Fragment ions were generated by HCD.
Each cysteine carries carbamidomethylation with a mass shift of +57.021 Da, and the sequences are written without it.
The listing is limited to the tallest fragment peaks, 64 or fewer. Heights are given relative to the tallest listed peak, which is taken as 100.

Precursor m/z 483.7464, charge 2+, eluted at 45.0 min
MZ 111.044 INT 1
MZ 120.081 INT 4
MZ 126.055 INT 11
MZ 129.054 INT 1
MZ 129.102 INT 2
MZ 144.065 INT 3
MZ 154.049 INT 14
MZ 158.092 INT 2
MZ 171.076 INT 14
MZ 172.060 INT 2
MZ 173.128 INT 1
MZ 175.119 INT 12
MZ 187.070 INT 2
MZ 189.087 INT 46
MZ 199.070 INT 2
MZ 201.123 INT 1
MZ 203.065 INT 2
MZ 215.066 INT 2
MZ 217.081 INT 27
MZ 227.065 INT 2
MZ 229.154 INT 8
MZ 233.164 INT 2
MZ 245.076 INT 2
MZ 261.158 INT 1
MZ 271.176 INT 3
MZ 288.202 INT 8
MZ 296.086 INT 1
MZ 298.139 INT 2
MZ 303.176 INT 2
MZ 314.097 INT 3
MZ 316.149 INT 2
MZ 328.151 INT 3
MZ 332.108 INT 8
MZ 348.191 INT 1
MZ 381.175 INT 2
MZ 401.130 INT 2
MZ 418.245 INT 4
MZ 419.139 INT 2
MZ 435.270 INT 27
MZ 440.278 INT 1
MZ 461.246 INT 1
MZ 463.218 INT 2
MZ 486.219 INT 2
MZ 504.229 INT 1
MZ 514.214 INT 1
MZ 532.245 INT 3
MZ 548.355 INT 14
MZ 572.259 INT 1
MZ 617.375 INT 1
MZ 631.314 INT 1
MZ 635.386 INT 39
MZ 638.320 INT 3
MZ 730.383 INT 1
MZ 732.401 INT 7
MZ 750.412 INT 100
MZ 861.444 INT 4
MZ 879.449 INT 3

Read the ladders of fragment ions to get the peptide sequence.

Converting the precursor at m/z 483.7464 (2+) to neutral mass gives 965.478 Da.

y ions in order from the C-terminus, measured from water plus a proton (19.018):
y1 175.119: +156.101 = R
y2 288.202: +113.083 = L/I
y3 435.270: +147.068 = F
y4 548.355: +113.085 = L/I
y5 635.386: +87.031 = S
y6 750.412: +115.026 = D
y7 879.449: +129.037 = E
From the final y ion to the whole peptide (MH+): 87.04 = S

b series | from N-terminus | start H+ (1.007):
b2 217.081: +216.074 = maybe D + T, or E + S; order not shown
b3 332.108: +115.027 = D
b4 419.139: +87.031 = S

Assigned peptide SEDSLFLR, theoretical mass 965.482 Da. The masses do not tell L from I, so that choice is not read from the ladders.

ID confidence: 0.99
Annotation: 120.081 [Imm-F], 158.092 [y1-NH3], 173.128 [internal SL-CO], 175.119 [y1], 189.087 [a2], 199.070 [b2-H2O], 201.123 [internal SL], 203.065 [internal DS], 217.081 [b2], 227.065 [internal ED-H2O], 233.164 [internal LF-CO], 245.076 [internal ED], 261.158 [internal LF], 271.176 [y2-NH3], 288.202 [y2], 298.139 [internal DSL-H2O], 314.097 [b3-H2O], 316.149 [internal DSL], 332.108 [b3], 348.191 [internal SLF], 401.130 [b4-H2O], 418.245 [y3-NH3], 419.139 [b4], 435.270 [y3], 463.218 [internal DSLF], 514.214 [b5-H2O], 548.355 [y4], 617.375 [y5-H2O], 635.386 [y5], 732.401 [y6-H2O], 750.412 [y6], 861.444 [y7-H2O], 879.449 [y7]